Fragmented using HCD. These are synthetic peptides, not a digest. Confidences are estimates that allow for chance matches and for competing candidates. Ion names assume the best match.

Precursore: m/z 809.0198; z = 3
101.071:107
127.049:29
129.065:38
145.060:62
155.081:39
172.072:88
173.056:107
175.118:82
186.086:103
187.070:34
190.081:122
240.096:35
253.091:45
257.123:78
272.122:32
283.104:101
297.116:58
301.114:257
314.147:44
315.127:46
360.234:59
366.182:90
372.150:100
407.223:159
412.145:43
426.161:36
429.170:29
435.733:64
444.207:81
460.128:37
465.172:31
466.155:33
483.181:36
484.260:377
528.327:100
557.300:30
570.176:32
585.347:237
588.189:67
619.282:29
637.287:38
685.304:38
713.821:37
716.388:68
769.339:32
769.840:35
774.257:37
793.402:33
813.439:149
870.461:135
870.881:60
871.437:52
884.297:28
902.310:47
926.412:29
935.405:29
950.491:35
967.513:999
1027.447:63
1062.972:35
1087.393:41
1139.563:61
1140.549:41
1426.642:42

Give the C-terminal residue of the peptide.
Arginine [R].

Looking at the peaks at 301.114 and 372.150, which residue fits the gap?
The residue matching the gap of 71.036 is alanine (A), residue mass 71.037.

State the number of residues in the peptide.
25 residues in total.

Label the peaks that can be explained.
- 101.07: imm(Q)
- 129.07: internal-AG
- 145.06: a2
- 155.08: internal-PG
- 173.06: b2
- 175.12: y1
- 186.09: internal-GQ
- 187.07: internal-GE
- 257.12: internal-QQ
- 283.10: b3-H2O
- 301.11: b3
- 314.15: internal-GQQ
- 360.23: y3
- 372.15: b4
- 407.22: y8(2+)
- 412.15: b5-NH3
- 429.17: b5
- 435.73: y9(2+)
- 484.26: y10(2+)
- 528.33: y5
- 585.35: y6
- 619.28: y13-NH3(2+)
- 685.30: y14(2+)
- 713.82: y15(2+)
- 716.39: y7
- 769.34: y16-NH3(2+)
- 769.84: y16-NH3(2+) 13C
- 813.44: y8
- 870.46: y9
- 870.88: y18(2+)
- 950.49: y10-NH3
- 967.51: y10
- 1027.45: y21(2+)
- 1062.97: y22(2+)
- 1139.56: y12
- 1426.64: y15

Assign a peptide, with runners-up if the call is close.
DGQAGQQGEQGDDGDPGPMGPAGKR - confident

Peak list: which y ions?
y1, y3, y5, y6, y7, y8, y9, y10, y12, y14, y15, y18, y21 and y22.

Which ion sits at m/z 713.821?
m/z 713.821 represents y15(2+), namely the last 15 residues (GDDGDPGPMGPAGKR), charge 2+.